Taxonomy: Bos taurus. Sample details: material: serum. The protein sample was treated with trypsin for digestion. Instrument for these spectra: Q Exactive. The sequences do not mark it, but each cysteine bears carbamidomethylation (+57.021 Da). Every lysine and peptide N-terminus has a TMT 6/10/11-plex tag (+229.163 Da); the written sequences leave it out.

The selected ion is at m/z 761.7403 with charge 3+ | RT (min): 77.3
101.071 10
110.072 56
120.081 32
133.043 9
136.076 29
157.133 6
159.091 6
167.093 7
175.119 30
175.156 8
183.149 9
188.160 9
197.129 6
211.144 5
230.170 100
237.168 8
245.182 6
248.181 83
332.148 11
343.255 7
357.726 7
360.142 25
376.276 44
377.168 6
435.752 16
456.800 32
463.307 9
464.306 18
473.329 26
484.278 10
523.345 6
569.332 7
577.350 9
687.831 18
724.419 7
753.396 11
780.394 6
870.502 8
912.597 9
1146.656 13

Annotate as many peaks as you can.
y1 376.276, y2 463.307, y3 577.350, y4 724.419, b5 870.502, b5 2+ 435.752, b6 2+ 484.278, b8 2+ 569.332, b11 2+ 780.394, immonium Q 101.071, immonium F 120.081, immonium C(cam) 133.043, whole tag 230.170

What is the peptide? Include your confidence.
RDQIQPLGFCDFNSK
Probability: 99%